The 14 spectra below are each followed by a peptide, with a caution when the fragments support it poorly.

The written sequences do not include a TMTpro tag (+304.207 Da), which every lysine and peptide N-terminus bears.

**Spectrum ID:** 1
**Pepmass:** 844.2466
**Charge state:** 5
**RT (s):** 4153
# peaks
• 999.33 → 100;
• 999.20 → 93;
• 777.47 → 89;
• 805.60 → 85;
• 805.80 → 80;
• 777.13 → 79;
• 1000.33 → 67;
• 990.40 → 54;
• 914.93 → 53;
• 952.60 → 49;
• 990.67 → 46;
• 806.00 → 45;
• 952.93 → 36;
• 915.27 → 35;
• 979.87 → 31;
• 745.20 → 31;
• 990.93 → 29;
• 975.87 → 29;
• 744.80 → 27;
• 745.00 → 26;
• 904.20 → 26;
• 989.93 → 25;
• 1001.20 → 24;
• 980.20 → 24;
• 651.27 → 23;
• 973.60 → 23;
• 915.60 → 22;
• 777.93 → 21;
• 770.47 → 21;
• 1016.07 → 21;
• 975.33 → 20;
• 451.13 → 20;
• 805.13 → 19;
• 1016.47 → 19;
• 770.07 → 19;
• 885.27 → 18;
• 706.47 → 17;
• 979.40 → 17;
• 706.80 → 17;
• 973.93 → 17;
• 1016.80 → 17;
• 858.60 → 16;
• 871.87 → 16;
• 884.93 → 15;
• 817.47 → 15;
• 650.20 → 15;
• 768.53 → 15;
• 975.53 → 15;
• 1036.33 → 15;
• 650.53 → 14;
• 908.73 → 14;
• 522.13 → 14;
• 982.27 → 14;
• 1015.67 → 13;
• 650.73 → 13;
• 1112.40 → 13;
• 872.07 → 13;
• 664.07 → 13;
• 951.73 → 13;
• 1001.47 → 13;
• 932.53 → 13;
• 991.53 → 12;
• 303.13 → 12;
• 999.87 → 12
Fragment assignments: none made
Putative peptide: no reliable match

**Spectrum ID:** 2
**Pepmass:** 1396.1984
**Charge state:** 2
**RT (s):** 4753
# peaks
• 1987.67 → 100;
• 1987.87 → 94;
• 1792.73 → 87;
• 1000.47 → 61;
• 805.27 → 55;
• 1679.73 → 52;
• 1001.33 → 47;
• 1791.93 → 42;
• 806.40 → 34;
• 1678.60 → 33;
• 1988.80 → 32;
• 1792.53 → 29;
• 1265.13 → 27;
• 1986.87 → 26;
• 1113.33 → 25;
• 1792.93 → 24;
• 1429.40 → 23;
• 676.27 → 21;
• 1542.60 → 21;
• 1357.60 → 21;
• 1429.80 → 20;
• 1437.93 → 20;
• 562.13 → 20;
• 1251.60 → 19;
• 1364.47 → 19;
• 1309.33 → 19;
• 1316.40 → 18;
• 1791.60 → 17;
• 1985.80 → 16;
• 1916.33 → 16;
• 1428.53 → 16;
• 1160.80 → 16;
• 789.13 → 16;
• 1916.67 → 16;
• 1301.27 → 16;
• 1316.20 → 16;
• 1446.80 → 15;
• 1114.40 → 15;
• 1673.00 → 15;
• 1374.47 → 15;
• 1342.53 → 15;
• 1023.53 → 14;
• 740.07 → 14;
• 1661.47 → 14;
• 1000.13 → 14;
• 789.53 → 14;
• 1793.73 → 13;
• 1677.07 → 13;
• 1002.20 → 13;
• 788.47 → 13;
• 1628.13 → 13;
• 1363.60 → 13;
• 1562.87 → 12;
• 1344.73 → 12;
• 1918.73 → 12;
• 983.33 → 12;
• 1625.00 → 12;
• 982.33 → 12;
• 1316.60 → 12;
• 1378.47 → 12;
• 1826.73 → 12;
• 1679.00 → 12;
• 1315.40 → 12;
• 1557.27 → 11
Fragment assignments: 788.47 y6, 1000.47 y8, 1113.33 y9, 1363.60 y11, 1986.87 y16, 562.13 b2, 805.27 b4, 1023.53 b6, 1315.40 b8, 1428.53 b9, 1678.60 b11, 1791.93 b12, 982.33 y8-H2O, 983.33 y8-NH3, 1985.80 b14-H2O, 806.40 b4 M+1, 1001.33 y8 M+1, 1114.40 y9 M+1
Putative peptide: EQQN(+0.98)AFYEILHLPN(+0.98)LNEEQR, probability 40%; or EQQN(+0.98)AFYEILHLPNLN(+0.98)EEQR, probability 30%; or EQQN(+0.98)AFYEILHLPNLNEEQ(+0.98)R, probability 10%; or EQQ(+0.98)NAFYEILHLPN(+0.98)LNEEQR, probability 5%
Same sequence; the site is what is uncertain.

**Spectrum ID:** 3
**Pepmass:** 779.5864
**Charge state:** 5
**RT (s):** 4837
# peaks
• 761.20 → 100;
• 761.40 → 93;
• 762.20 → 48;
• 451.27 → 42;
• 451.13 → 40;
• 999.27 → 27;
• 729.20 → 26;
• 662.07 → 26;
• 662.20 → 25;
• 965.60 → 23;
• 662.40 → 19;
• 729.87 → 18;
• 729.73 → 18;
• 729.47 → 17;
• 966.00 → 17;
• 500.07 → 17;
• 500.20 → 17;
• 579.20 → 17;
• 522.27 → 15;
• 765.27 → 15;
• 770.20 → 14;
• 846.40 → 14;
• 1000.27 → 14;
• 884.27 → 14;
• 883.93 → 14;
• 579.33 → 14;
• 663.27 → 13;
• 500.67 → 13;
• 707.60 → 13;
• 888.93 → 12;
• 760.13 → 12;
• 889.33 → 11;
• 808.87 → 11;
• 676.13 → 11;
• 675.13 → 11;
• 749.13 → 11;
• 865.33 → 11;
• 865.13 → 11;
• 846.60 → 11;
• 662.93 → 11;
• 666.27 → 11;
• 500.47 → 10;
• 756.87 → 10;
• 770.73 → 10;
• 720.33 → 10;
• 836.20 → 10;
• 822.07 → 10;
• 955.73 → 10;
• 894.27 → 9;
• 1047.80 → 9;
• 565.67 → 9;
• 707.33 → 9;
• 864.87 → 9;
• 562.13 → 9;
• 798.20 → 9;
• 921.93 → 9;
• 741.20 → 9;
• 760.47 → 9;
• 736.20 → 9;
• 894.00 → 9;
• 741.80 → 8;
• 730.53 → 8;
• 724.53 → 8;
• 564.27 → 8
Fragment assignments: none made
Putative peptide: unassigned

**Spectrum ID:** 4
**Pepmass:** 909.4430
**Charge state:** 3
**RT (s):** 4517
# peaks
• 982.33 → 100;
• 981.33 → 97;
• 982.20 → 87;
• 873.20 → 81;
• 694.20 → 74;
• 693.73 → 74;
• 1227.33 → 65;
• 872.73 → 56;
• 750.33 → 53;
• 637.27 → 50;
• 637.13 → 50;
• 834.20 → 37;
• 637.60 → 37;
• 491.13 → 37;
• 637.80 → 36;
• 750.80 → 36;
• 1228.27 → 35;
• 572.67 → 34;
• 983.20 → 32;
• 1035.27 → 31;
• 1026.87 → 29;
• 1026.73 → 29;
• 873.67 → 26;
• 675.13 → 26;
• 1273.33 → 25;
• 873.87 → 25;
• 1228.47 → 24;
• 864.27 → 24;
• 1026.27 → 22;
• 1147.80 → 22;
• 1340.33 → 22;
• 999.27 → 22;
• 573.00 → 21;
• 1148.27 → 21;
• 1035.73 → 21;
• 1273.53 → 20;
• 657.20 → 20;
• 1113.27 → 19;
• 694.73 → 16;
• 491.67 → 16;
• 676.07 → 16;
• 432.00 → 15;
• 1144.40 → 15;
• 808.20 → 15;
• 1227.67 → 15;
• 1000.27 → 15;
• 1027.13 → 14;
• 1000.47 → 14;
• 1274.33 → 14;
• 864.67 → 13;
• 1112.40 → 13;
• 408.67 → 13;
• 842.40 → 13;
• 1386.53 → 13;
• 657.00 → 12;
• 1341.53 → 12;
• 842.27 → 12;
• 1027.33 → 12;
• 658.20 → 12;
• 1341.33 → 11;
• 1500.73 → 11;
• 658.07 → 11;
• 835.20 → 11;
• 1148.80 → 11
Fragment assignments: 432.00 y3, 675.13 y5, 491.67 y8 2+, 1113.27 y9, 1227.33 y10, 1340.33 y11, 834.20 b5, 981.33 b6, 1144.40 b7, 1273.33 b8, 637.27 b8 2+, 1386.53 b9, 750.33 b10 2+, 872.73 b12 2+, 1026.87 b15 2+, 1147.80 b17 2+, 657.20 y5-H2O, 982.33 y8 or y16 2+, 835.20 b5 M+1, 1341.33 y11 M+1
Putative peptide: DQQSAFYEILNMPN(-17.03)LNEEQR, probability 45%; or DQQSAFYEILNMPNLN(-17.03)EEQR, probability 20%; or none of these, probability 35%
Same sequence; the site is what is uncertain.

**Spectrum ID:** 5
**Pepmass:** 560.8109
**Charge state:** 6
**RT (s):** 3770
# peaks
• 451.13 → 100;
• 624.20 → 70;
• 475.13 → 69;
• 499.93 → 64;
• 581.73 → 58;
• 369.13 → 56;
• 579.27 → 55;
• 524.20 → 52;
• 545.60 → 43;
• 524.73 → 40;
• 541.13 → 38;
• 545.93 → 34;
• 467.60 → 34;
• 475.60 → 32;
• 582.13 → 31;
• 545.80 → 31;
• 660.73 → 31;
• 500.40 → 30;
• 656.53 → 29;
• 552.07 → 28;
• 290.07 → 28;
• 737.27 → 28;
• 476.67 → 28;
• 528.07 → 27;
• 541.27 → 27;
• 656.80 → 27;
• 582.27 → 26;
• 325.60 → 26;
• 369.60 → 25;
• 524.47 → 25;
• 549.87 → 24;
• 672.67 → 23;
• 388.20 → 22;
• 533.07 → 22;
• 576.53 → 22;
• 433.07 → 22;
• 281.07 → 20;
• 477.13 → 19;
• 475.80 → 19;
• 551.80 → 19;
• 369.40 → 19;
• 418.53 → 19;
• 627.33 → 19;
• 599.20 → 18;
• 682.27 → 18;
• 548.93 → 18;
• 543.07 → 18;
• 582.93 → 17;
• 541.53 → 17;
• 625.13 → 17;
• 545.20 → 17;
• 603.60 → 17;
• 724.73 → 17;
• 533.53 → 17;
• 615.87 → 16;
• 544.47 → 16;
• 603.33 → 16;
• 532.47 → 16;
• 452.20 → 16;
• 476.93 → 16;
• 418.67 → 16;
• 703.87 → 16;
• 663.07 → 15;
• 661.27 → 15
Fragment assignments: 451.13 y1, 579.27 y2, 477.13 b2, 624.20 b3, 737.27 b4, 452.20 y1 M+1, 625.13 b3 M+1
Putative peptide: N(+0.98)GFIQSLKDDPSQSANVLGEAQK, probability 95%
Precursor mass error: +0.8 ppm | Intensity explained: 17% | Residues whose order the peaks leave open: N1-G2, Q5-A21

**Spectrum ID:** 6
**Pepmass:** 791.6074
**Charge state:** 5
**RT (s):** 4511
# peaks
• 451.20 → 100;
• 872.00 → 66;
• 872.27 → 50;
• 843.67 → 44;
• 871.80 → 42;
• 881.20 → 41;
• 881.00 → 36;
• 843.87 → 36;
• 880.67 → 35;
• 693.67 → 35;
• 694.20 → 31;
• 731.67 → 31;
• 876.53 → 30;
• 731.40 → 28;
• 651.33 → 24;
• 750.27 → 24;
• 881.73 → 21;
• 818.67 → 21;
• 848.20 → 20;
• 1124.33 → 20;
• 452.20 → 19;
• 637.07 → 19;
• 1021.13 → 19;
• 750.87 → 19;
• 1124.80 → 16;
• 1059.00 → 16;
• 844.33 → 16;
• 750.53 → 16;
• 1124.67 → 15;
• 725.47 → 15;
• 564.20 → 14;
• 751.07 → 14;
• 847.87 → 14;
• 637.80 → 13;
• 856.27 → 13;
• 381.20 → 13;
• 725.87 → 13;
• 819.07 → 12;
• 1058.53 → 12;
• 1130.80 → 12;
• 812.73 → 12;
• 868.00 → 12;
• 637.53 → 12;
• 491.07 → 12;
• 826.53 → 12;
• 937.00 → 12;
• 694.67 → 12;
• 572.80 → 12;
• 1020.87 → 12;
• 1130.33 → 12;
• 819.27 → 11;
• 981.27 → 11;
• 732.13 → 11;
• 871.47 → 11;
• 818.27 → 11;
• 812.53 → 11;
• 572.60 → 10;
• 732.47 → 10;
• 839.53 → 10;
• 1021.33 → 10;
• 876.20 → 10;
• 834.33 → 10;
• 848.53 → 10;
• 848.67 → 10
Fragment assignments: 451.20 y1, 651.33 y3, 731.67 y16 3+, 834.33 b5, 452.20 y1 M+1
Putative peptide: DQQSAFYEILNM(+15.99)PNLNEEQRN(+0.98)GFIQSLK at M+2, probability 25%; or DQQSAFYEILNM(+15.99)PNLN(+0.98)EEQRNGFIQSLK at M+2, probability 10%; or DQQSAFYEILNM(+15.99)PN(+0.98)LNEEQRNGFIQSLK at M+2, probability 10%; or DQQSAFYEILN(+0.98)M(+15.99)PNLNEEQRNGFIQSLK at M+2, probability 5%; or none of these, probability 50%

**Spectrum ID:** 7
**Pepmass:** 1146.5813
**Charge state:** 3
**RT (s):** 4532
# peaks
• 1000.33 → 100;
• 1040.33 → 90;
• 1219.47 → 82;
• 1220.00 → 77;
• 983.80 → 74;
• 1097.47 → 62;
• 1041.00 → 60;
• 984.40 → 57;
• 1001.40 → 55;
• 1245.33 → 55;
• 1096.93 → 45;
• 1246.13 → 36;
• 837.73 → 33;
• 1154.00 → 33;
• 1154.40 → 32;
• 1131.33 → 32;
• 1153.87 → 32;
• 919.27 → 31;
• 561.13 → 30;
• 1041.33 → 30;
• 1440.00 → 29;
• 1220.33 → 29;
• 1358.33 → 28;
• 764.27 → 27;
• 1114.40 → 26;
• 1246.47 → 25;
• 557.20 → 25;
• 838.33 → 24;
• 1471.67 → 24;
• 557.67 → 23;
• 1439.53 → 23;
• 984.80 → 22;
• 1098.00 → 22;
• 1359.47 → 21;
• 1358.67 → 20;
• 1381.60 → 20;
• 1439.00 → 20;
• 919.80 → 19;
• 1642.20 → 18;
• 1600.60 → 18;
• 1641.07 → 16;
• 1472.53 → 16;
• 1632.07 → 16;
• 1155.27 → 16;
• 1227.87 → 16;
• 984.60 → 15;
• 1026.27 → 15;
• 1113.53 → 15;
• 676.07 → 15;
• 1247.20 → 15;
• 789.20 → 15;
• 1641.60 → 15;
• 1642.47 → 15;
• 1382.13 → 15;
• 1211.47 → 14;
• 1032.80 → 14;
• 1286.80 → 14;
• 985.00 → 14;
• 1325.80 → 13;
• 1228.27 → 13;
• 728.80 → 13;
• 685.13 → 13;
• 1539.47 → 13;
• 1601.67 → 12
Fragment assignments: 561.13 y4, 676.07 y5, 789.20 y6, 1000.33 y8, 1131.33 y9, 1245.33 y10, 1471.67 y12, 1600.60 y13, 1113.53 b4, 557.20 b4 2+, 728.80 b7 2+, 764.27 b8 2+, 837.73 b9 2+, 919.27 b10 2+, 983.80 b11 2+, 1040.33 b12 2+, 1097.47 b13 2+, 1154.00 b14 2+, 1219.47 b15 2+, 1381.60 b18 2+, 1439.00 b19 2+, 1632.07 b22 2+, 1001.40 y8 M+1, 1246.13 y10 M+1, 1472.53 y12 M+1, 1601.67 y13 M+1
Putative peptide: FNKDQQSAFYEILNMPNLN(+0.98)EEQR, probability 70%; or FNKDQQSAFYEILNMPN(+0.98)LNEEQR, probability 15%; or FNKDQQSAFYEILNMPNLNEEQ(+0.98)R, probability 10%
Same sequence; the site is what is uncertain.

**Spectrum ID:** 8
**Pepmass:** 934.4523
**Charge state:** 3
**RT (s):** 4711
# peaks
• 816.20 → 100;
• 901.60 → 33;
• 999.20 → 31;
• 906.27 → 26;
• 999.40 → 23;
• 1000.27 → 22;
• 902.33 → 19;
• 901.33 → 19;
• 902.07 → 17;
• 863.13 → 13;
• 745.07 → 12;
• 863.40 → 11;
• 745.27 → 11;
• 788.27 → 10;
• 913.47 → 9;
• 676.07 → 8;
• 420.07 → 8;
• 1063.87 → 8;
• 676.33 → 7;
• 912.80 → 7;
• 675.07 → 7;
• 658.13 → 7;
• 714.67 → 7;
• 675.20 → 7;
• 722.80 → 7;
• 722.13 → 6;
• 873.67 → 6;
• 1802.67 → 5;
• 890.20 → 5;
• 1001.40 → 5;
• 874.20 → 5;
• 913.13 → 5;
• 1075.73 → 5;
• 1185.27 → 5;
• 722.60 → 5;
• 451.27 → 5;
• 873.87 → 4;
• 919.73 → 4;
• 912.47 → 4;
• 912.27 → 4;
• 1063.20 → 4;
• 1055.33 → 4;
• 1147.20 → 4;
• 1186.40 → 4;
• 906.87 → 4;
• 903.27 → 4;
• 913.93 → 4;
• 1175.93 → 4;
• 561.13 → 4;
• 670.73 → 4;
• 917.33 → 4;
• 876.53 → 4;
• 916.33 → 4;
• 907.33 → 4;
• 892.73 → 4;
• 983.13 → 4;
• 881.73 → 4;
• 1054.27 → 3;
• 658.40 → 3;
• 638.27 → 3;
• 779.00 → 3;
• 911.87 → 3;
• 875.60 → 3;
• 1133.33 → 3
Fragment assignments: 561.13 y4, 675.07 y5, 788.27 y6, 902.33 y7, 999.40 y8, 1802.67 b12, 901.60 b12 2+, 1063.87 b15 2+, 903.27 y7 M+1
Putative peptide: EQQN(+0.98)AFYEILNM(+15.99)PNLNEEQR, probability 30%; or EQQNAFYEILNM(+15.99)PN(+0.98)LNEEQR, probability 20%; or EQ(+0.98)QNAFYEILNM(+15.99)PNLNEEQR, probability 15%; or EQQ(+0.98)NAFYEILNM(+15.99)PNLNEEQR, probability 15%; or none of these, probability 20%
Same sequence; the site is what is uncertain.

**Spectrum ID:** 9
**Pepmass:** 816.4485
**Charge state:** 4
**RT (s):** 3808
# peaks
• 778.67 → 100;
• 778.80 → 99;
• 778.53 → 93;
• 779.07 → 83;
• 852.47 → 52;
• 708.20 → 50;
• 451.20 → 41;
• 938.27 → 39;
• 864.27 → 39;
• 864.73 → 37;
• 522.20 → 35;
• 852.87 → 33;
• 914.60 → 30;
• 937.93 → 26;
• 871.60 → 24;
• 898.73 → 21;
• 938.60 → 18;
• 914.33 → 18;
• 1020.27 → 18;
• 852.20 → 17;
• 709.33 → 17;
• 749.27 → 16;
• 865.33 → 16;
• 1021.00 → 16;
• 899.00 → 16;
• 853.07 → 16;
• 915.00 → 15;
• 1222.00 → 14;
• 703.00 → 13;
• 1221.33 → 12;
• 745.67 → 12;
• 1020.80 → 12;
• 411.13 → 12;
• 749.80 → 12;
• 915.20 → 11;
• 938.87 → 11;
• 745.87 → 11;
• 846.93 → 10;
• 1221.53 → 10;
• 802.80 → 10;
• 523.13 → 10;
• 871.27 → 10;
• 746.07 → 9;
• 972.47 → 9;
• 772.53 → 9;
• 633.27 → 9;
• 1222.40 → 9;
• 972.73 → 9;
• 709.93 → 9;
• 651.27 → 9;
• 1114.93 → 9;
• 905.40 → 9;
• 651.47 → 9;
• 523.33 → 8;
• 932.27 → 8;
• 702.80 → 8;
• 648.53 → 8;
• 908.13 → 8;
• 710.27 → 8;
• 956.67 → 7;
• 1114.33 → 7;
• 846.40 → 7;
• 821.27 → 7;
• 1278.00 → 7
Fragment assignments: 451.20 y1, 522.20 y2, 651.27 y3, 708.20 y4, 821.27 y5, 411.13 y5 2+, 749.27 b8 2+, 864.27 b10 2+, 956.67 b12 2+, 1020.80 b13 2+, 1114.93 b15 2+, 1221.33 b17 2+, 1278.00 b18 2+, 633.27 y3-H2O, 523.13 y2 M+1, 709.33 y4 M+1
Putative peptide: N(+0.98)GFIQSLKDDPSQSTNVLGEAK at M+1, probability 55%; or N(+0.98)GFIQSLKDDPSQ(+0.98)STNVLGEAK, probability 20%; or N(+0.98)GFIQSLKDDPSQSTN(+0.98)VLGEAK, probability 10%; or none of these, probability 15%

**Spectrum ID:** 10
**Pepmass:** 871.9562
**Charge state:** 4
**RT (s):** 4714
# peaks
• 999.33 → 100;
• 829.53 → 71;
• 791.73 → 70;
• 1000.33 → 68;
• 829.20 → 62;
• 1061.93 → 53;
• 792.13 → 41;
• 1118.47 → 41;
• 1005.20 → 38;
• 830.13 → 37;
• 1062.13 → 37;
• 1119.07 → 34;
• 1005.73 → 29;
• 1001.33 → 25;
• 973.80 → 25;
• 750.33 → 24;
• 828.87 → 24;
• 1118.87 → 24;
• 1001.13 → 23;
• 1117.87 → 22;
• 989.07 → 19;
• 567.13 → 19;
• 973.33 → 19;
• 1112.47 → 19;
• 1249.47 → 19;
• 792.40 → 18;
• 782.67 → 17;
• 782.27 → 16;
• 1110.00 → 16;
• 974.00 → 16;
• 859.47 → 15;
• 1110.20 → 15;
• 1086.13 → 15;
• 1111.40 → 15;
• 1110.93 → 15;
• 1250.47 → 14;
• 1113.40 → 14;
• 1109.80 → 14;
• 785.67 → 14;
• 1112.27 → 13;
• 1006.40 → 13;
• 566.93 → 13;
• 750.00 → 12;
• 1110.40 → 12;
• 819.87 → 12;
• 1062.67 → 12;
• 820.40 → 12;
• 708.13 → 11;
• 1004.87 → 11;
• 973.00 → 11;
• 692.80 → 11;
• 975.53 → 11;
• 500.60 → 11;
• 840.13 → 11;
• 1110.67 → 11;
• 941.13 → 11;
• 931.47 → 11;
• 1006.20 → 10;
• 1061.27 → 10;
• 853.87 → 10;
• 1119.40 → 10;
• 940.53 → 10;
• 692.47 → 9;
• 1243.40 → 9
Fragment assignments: 999.33 y8, 1112.47 y9, 1249.47 y10, 567.13 b2, 692.80 b6 2+, 750.33 b7 2+, 859.47 b9 2+, 1005.20 b11 2+, 1061.93 b12 2+, 1118.47 b13 2+, 791.73 b14 3+, 829.53 y20 3+ or b15 3+, 1243.40 y20 2+ or b15 2+, 1000.33 y8 M+1, 1113.40 y9 M+1, 1250.47 y10 M+1
Putative peptide: FN(+0.98)KEQQN(+0.98)AFYEILHLPNLNEEQR, probability 55%; or FNKEQQ(+0.98)N(+0.98)AFYEILHLPNLNEEQR, probability 10%; or FNKEQ(+0.98)QN(+0.98)AFYEILHLPNLNEEQR, probability 10%; or FN(+0.98)KEQQ(+0.98)NAFYEILHLPNLNEEQR, probability 5%; or none of these, probability 20%
Same sequence; the site is what is uncertain.

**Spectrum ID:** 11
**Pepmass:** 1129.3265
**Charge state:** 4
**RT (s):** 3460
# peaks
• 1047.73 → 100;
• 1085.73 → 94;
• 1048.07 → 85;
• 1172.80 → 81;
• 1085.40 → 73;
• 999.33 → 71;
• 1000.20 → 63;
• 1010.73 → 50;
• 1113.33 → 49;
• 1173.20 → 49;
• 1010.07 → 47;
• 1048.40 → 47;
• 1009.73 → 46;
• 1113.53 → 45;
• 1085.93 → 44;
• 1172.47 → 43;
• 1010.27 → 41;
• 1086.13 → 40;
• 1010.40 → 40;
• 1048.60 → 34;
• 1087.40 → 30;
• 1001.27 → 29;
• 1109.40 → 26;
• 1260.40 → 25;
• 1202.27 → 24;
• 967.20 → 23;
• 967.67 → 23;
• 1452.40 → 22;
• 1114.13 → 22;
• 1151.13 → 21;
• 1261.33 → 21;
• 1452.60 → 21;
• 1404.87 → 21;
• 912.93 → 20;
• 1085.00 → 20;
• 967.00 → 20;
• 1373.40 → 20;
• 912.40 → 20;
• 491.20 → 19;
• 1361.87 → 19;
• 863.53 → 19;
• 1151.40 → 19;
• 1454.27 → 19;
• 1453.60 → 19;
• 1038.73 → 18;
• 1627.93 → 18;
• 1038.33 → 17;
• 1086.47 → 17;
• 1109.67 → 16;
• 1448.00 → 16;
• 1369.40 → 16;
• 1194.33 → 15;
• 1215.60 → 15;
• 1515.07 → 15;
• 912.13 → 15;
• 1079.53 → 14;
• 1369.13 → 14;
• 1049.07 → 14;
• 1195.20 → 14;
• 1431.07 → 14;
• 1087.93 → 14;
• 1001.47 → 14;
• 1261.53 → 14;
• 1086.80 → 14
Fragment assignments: none made
Putative peptide: no reliable match

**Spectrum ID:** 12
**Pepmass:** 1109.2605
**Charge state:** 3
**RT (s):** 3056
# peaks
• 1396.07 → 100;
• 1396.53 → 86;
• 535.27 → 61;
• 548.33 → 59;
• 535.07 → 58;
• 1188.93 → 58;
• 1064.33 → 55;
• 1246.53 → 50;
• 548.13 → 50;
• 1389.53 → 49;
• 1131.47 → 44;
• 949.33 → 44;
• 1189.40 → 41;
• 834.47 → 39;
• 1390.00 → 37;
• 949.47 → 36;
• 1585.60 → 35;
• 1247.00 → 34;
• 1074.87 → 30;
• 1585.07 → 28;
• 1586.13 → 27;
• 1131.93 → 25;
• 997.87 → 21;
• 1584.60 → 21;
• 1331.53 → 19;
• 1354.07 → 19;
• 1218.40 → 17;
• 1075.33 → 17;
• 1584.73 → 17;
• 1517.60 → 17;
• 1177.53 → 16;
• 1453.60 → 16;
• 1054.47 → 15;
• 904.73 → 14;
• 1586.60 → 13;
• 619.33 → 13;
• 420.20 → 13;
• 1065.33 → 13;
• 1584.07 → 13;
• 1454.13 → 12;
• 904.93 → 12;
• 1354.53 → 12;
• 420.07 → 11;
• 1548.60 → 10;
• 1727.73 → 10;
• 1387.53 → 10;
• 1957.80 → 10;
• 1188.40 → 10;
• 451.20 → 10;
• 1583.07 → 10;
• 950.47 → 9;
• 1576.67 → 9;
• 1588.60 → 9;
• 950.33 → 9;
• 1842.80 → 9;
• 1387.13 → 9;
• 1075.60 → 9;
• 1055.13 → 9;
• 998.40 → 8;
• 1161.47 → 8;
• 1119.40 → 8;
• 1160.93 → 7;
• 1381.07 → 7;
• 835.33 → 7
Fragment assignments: 451.20 y1, 548.33 y2, 619.33 y3, 834.47 y5, 949.33 y6, 1064.33 y7, 1177.53 y8, 904.73 y11 2+, 997.87 y13 2+, 1054.47 y14 2+, 1161.47 y16 2+, 1396.07 y21 2+, 1453.60 y22 2+, 420.20 b1, 535.27 b2, 1119.40 b8, 1218.40 b9, 1331.53 b10, 1517.60 b12, 1588.60 b13, 1074.87 b15 2+, 1131.47 b16 2+, 1188.93 b17 2+, 1246.53 b18 2+, 1354.07 b20 2+, 1389.53 b21 2+, 1387.13 y21-H2O 2+, 835.33 y5 M+1, 1065.33 y7 M+1
Putative peptide: DDPSQSANVLGEAQKLN(+0.98)DSQAPK, probability 98%
Precursor mass error: -0.7 ppm | Intensity explained: 54% | Residues whose order the peaks leave open: P3-A7, G11-E12, Q14-K15, S19-Q20

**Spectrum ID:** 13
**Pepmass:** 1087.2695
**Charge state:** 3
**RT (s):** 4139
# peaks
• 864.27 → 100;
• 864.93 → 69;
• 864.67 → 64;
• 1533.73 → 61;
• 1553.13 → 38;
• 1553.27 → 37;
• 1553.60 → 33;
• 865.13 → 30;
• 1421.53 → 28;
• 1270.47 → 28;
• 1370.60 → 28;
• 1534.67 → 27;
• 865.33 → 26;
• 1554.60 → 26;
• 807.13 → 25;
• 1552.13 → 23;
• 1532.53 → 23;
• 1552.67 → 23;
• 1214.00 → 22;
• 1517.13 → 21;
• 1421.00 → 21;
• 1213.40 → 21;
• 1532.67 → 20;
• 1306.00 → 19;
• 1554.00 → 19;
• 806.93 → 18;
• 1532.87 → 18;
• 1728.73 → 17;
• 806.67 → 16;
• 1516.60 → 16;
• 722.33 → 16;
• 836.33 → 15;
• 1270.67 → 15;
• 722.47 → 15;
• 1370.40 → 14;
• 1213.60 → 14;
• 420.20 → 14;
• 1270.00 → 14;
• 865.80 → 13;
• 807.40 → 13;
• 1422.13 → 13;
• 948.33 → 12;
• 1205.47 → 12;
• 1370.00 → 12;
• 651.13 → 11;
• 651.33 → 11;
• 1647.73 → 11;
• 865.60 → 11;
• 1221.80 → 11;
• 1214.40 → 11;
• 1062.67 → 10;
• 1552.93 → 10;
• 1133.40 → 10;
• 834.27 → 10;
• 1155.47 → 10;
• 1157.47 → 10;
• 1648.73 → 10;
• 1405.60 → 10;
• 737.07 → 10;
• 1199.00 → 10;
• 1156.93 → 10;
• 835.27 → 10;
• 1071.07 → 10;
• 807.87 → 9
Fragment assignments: 651.13 y3, 722.33 y4, 948.33 y6, 1062.67 y7, 1133.40 y8, 1532.53 y12, 1647.73 y13, 1421.00 y21 2+, 420.20 b1, 737.07 b4, 806.93 b9 2+, 864.27 b10 2+, 1156.93 b16 2+, 1213.40 b17 2+, 1270.00 b18 2+, 1370.00 b20 2+, 1405.60 b21 2+, 1648.73 y13 M+1
Putative peptide: N(+0.98)GFIQSLKDDPSQSANLLAEAK, probability 80%; or none of these, probability 20%

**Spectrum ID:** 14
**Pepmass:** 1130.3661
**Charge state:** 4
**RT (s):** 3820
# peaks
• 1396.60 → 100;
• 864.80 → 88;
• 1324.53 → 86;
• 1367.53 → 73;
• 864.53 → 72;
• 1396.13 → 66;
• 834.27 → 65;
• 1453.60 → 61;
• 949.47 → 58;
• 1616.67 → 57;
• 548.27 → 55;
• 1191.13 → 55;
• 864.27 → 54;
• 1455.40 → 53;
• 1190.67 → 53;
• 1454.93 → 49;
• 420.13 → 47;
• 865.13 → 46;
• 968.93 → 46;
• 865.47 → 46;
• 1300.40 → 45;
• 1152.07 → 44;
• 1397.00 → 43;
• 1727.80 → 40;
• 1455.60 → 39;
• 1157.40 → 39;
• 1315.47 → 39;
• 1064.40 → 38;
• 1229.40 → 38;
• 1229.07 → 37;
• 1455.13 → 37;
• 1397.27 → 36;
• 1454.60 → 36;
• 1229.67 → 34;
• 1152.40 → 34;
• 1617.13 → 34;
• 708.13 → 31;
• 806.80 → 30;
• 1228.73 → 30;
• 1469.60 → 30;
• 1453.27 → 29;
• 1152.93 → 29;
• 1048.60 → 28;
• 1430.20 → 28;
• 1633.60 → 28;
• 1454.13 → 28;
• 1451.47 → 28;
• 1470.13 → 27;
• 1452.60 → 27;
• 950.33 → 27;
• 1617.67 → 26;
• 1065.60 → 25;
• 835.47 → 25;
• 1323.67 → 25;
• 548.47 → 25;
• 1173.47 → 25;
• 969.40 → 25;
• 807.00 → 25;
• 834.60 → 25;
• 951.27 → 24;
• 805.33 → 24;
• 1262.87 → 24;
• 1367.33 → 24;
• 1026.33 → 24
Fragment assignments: 548.27 y2, 834.27 y5, 949.47 y6, 1064.40 y7, 805.33 y9 2+, 1396.60 y21 2+, 1453.60 y22 2+, 1367.33 y30 3+, 420.13 b1, 806.80 b9 2+, 864.53 b10 2+, 1262.87 b18 2+, 1455.40 b22 2+, 1190.67 b25 3+, 1229.07 b26 3+, 1324.53 b29 3+, 1048.60 b7-NH3, 969.40 y12 2+ or y22 3+, 950.33 y6 M+1
Putative peptide: N(+0.98)GFIQSLKDDPSQSANVLGEAQKLN(+0.98)DSQAPK, probability 40%; or N(+0.98)GFIQSLKDDPSQSANVLGEAQKLNDSQ(+0.98)APK, probability 20%; or NGFIQ(+0.98)SLKDDPSQSANVLGEAQKLN(+0.98)DSQAPK, probability 5%; or N(+0.98)GFIQSLKDDPSQSAN(+0.98)VLGEAQKLNDSQAPK, probability 5%; or none of these, probability 30%
Same sequence; the site is what is uncertain.

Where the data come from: Organism of origin: Homo sapiens. Recorded for this sample: material: pluripotent stem cell chromatin; extract: anti-PCGF3+5 chromatin immunoprecipitation (RIME). The protease here was trypsin. Acquired on Orbitrap Fusion Lumos with CID. Low-resolution MS/MS; allow 0.5 m/z on fragment masses.